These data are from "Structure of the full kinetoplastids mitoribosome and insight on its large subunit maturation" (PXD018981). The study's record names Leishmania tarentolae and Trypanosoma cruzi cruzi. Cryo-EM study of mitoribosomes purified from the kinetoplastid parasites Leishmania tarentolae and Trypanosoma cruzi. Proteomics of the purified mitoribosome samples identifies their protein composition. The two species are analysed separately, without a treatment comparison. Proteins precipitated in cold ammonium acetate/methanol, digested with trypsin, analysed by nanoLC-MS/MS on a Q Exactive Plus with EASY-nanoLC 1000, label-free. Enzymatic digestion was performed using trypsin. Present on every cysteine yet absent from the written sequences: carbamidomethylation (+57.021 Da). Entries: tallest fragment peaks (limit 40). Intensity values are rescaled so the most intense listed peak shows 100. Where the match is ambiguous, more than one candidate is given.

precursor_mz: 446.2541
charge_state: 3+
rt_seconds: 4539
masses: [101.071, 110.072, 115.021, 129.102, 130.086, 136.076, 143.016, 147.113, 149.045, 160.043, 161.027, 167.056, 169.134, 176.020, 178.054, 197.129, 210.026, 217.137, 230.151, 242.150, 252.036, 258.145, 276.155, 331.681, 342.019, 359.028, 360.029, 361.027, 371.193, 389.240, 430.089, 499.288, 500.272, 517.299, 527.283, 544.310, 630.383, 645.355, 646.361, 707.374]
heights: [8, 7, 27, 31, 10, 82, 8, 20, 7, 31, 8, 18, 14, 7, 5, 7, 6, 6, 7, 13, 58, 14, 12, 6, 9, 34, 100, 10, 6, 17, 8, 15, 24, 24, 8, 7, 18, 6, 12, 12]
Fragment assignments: 101.071 = imm(Q); 129.102 = y1-18; 130.086 = y1-17; 136.076 = imm(Y); 147.113 = y1; 230.151 = b2; 258.145 = y2-18; 276.155 = y2; 371.193 = internal-QLE; 389.240 = y3; 499.288 = y4-18; 500.272 = y4-17; 517.299 = y4; 527.283 = b5-17; 544.310 = b5; 630.383 = y5; 707.374 = b6
ID: TKVTNYLQLEK (prob. 0.99)
Calculated mass: 1335.7398 Da
Error: +0.5 ppm
Explained intensity: 44%
Backbone bonds with an ion: 7 of 10
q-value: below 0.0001
Organism: Leishmania tarentolae
Order not shown by the fragments: T1-K2, V3-N5